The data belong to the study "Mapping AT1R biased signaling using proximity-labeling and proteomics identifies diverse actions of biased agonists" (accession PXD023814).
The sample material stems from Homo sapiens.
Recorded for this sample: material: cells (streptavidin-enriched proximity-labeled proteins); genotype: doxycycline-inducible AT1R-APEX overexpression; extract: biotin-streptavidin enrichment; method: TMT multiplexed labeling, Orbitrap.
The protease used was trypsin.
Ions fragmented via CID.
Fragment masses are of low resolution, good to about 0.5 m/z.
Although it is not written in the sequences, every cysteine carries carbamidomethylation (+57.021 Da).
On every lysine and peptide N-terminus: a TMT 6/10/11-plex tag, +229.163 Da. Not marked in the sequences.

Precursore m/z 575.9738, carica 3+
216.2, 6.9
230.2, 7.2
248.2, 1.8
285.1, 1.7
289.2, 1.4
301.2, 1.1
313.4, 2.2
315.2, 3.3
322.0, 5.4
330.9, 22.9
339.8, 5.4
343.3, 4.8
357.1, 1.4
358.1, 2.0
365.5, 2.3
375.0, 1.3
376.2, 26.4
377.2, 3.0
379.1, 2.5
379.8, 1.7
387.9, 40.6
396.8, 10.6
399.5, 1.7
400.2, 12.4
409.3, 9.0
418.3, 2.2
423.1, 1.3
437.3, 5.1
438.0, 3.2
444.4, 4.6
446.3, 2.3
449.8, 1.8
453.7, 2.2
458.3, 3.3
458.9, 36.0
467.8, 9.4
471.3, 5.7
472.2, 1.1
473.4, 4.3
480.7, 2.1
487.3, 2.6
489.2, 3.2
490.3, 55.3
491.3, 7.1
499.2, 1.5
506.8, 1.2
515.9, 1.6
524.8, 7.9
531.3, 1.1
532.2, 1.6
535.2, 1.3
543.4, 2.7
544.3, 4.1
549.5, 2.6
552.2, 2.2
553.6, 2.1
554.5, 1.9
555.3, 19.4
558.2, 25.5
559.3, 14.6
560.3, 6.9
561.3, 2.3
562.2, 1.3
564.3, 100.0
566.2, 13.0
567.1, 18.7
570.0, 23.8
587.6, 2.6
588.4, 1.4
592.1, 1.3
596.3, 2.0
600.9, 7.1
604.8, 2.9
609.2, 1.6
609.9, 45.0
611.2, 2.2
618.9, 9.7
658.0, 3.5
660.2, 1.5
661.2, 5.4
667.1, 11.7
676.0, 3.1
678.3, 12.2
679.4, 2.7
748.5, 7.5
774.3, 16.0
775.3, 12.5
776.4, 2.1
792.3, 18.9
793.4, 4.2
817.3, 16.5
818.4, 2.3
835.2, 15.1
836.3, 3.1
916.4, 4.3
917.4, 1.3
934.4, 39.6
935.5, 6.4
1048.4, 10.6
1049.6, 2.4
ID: QESSSSVNTSNK, 0.99
Formula: C64[13C]8H122N18[15N]2O28 | Theoretical neutral mass: 1724.8947 Da | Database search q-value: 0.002 | Stretches of unproven order: Q1-E2, T9-S10
Assignments:
- 376.2: y1
- 377.2: y1 isotope
- 396.8: y5++
- 409.3: b6-H2O++
- 446.3: y6++
- 458.9: b7-H2O++
- 467.8: b7++
- 487.3: b2
- 490.3: y2
- 491.3: y2 isotope
- 566.2: b9-H2O++
- 570.0: p-H2O+++
- 609.9: b10-H2O++
- 618.9: b10++
- 661.2: b4
- 678.3: y4
- 679.4: y4 isotope
- 774.3: y5-H2O
- 792.3: y5
- 793.4: y5 isotope
- 817.3: b6-H2O
- 818.4: b6-H2O isotope
- 835.2: b6
- 836.3: b6 isotope
- 916.4: b7-H2O
- 934.4: b7
- 935.5: b7 isotope
- 1048.4: b8
- 1049.6: b8 isotope